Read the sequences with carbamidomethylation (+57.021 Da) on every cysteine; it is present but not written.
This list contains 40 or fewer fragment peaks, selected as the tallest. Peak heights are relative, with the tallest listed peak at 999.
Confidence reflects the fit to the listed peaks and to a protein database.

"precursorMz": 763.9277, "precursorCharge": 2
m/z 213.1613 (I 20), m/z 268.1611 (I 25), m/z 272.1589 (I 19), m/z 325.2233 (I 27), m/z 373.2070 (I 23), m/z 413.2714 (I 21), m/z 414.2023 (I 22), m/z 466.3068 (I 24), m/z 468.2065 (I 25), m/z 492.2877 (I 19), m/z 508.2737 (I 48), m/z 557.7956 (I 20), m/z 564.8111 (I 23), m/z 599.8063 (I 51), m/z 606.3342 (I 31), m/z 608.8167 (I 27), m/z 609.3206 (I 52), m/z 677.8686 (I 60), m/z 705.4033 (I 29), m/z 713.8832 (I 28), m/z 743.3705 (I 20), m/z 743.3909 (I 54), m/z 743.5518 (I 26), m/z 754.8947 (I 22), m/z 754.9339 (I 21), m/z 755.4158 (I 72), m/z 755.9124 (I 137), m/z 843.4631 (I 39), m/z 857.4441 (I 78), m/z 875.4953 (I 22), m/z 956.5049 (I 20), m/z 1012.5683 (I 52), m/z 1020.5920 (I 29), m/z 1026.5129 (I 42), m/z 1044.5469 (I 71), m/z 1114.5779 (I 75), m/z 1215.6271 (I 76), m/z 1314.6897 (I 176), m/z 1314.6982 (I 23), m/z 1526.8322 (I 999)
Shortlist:
#1 IVVTASVNHVAFNR (99%)
Mods: none
Chemical formula: C68H111N21O19
Calculated mass: 1525.8365 Da
Mass error: +2.8 ppm
Matched intensity: 31%
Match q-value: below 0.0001
Observed mass: 1525.841 Da
Order not shown by the fragments: I1-V2, A5-S6, A11-R14
Fragment assignments:
m/z 213.1613 (I 20) [b2], m/z 268.1611 (I 25) [n/a], m/z 272.1589 (I 19) [int(VTA)], m/z 325.2233 (I 27) [n/a], m/z 373.2070 (I 23) [n/a], m/z 413.2714 (I 21) [b4], m/z 414.2023 (I 22) [n/a], m/z 466.3068 (I 24) [b5-H2O], m/z 468.2065 (I 25) [n/a], m/z 492.2877 (I 19) [n/a], m/z 508.2737 (I 48) [n/a], m/z 557.7956 (I 20) [y10^2+], m/z 564.8111 (I 23) [n/a], m/z 599.8063 (I 51) [y11-NH3^2+], m/z 606.3342 (I 31) [y5], m/z 608.8167 (I 27) [n/a], m/z 609.3206 (I 52) [n/a], m/z 677.8686 (I 60) [n/a], m/z 705.4033 (I 29) [n/a], m/z 713.8832 (I 28) [n/a], m/z 743.3705 (I 20) [n/a], m/z 743.3909 (I 54) [y6], m/z 743.5518 (I 26) [n/a], m/z 754.8947 (I 22) [n/a], m/z 754.9339 (I 21) [parent-H2O^2+], m/z 755.4158 (I 72) [parent-NH3^2+], m/z 755.9124 (I 137) [n/a], m/z 843.4631 (I 39) [n/a], m/z 857.4441 (I 78) [y7], m/z 875.4953 (I 22) [n/a], m/z 956.5049 (I 20) [y8], m/z 1012.5683 (I 52) [n/a], m/z 1020.5920 (I 29) [b10], m/z 1026.5129 (I 42) [y9-NH3], m/z 1044.5469 (I 71) [n/a], m/z 1114.5779 (I 75) [y10], m/z 1215.6271 (I 76) [y11], m/z 1314.6897 (I 176) [y12], m/z 1314.6982 (I 23) [n/a], m/z 1526.8322 (I 999) [n/a]

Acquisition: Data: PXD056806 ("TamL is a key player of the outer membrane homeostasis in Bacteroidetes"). Origin (species): Flavobacterium johnsoniae. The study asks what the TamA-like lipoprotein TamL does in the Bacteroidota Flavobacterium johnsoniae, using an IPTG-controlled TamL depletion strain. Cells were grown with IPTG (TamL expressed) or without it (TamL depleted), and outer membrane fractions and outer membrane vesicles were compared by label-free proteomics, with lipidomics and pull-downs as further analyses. Recorded for this sample: medium: CYE medium. Peptides were generated by digestion with trypsin. Data were collected on timsTOF Pro.